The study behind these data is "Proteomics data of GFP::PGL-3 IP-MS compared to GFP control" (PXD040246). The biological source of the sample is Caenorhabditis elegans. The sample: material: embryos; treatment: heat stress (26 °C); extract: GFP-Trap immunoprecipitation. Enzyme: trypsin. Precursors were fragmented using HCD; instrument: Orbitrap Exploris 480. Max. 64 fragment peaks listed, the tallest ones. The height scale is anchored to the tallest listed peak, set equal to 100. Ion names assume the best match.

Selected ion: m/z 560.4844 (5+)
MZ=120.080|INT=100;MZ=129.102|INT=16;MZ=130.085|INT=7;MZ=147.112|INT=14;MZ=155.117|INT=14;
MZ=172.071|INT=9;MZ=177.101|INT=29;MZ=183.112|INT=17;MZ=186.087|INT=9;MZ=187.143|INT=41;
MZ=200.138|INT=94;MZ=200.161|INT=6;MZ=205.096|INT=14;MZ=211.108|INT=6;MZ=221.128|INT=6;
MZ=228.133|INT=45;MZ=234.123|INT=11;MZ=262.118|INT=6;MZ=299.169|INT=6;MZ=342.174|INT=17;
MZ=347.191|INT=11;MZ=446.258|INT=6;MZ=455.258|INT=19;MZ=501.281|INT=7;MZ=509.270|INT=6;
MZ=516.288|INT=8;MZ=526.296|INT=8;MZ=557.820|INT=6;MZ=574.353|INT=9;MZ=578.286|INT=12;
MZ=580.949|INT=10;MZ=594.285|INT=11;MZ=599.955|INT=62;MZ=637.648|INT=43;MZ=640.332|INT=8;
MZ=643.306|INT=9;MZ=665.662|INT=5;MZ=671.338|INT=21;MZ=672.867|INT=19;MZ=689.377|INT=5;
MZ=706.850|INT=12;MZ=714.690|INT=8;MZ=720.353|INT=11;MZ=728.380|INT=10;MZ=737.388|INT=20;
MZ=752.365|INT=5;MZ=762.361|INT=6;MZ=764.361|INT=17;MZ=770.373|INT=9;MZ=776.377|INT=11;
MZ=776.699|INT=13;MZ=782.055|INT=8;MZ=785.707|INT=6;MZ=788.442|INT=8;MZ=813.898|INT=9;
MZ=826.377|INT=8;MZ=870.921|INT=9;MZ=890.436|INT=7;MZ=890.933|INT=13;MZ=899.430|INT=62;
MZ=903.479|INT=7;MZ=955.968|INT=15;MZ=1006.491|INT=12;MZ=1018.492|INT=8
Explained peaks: 120.08 = imm F; 200.14 = a_2; 899.43 = y_16^2; 599.96 = y_16^3; 228.13 = b_2; 637.65 = y_17^3; 671.34 = y_18^3; 455.26 = b_4; 764.36 = y_13^2; 342.17 = b_3; 129.10 = y_1-H2O; 955.97 = y_17^2; 147.11 = y_1; 890.93 = y_16-H2O^2 13C; 1006.49 = y_18^2; 578.29 = y_10^2; 706.85 = y_12^2; 720.35 = y_19^3; 347.19 = y_3; 234.12 = int. NF-CO; 580.95 = y_15^3; 172.07 = int. GN; 186.09 = int. AN; 813.90 = y_14^2; 870.92 = y_15^2; 574.35 = y_5; 770.37 = b_7-NH3; 640.33 = b_6; 526.30 = b_5; 782.06 = y_21^3; 788.44 = y_7; 1018.49 = y_9; 130.09 = y_1-NH3; 903.48 = y_8; 890.44 = y_16-H2O^2; 299.17 = int. NIA; 509.27 = b_5-NH3; 262.12 = int. NF; 211.11 = b_2-NH3; 446.26 = y_4; 689.38 = y_6
Putative peptide: NLNIANFTIGNVDKEHDDVDKVAEK
Confidence in the match: firm
Other possibilities: none
PTMs: none
Theoretical neutral mass: 2797.3883 Da
Error: -0.9 ppm
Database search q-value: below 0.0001
Protein: F-box domain-containing protein (pes-2.1, G5ECQ5)
Taxon: Caenorhabditis elegans